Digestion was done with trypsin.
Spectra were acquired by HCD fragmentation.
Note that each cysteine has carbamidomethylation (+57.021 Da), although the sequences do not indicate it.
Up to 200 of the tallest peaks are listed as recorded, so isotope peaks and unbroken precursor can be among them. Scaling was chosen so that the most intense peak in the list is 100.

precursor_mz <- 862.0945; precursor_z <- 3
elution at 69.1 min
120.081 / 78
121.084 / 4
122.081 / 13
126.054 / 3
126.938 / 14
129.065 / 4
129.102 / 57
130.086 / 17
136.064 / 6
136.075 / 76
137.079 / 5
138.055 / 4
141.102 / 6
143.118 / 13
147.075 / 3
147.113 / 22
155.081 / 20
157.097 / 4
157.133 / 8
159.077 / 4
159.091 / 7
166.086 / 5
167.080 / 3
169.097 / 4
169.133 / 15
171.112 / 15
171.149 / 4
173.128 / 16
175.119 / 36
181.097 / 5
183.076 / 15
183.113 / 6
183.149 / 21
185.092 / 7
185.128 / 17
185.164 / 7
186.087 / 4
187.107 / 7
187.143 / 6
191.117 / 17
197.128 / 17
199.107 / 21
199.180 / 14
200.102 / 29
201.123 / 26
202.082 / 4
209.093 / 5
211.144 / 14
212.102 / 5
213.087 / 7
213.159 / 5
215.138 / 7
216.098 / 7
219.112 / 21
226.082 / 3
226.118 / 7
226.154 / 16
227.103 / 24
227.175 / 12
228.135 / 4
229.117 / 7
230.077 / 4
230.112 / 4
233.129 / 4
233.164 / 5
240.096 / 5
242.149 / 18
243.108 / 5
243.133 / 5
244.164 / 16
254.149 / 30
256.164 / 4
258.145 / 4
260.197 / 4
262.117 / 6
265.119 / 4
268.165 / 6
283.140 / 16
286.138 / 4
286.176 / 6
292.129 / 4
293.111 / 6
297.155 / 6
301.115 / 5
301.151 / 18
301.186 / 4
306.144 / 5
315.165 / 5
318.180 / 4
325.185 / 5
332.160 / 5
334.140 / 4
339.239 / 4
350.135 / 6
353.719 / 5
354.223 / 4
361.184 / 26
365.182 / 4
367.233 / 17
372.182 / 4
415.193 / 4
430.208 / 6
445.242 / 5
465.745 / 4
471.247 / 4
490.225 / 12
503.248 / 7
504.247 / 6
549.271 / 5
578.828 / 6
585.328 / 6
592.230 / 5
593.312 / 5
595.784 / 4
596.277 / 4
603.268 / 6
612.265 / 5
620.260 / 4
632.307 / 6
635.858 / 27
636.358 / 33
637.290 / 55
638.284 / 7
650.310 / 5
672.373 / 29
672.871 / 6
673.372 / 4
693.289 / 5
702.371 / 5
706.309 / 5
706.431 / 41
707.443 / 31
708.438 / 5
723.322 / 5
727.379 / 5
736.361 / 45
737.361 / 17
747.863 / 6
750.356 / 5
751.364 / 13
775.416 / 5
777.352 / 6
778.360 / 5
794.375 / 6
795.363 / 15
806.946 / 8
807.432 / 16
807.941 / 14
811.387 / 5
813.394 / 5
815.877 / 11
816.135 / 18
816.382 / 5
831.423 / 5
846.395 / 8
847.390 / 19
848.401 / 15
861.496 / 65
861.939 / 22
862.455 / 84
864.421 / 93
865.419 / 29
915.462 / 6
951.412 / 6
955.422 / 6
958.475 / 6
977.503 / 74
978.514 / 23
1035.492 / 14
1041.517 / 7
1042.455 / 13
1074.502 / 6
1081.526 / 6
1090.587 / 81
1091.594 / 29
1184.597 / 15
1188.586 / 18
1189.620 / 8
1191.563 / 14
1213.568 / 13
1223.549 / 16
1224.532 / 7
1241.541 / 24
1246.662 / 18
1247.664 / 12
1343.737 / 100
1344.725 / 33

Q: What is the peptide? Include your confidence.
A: AQTFTTYADNQPGVLIQVFEGER (0.99)

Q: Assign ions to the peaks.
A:
- y1, 175.12
- y3, 361.18
- y3 2+, 181.10
- y4, 490.23
- y5, 637.29
- y6, 736.36
- y7, 864.42
- y8, 977.50
- y9, 1090.59
- y11, 1246.66
- y12, 1343.74
- y12 2+, 672.37
- b2, 200.10
- b3, 301.15
- b5, 549.27
- b6, 650.31
- b11, 1241.54
- y5-NH3, 620.26
- y7-NH3, 847.39
- b2-NH3, 183.08
- b3-H2O, 283.14
- b4-H2O, 430.21
- b6-H2O, 632.31
- b7-H2O, 795.36
- internal GV-CO, 129.10
- internal PG, 155.08
- internal GV, 157.10
- internal VL-CO, 185.16
- internal LI-CO, 199.18
- internal DN-CO, 202.08
- internal QT-H2O, 212.10
- internal VL, 213.16
- internal QP, 226.12
- internal LI, 227.18
- internal QV, 228.14
- internal DN, 230.08
- internal QT, 230.11
- internal IQ, 242.15
- internal NQ, 243.11
- internal PGV, 254.15
- internal TY, 265.12
- internal ADN, 301.12
- internal FEG, 334.14
- internal YAD, 350.14
- internal PGVL, 367.23
- internal QVFE, 504.25
- immonium F, 120.08
- immonium Y, 136.08
- immonium F iso1, 121.08
- immonium Y iso1, 137.08
- y12 2+ iso1, 672.87
- y12 2+ iso2, 673.37
- y6 iso1, 737.36
- y7-NH3 iso1, 848.40
- y7 iso1, 865.42
- y8 iso1, 978.51
- y9 iso1, 1091.59
- y11 iso1, 1247.66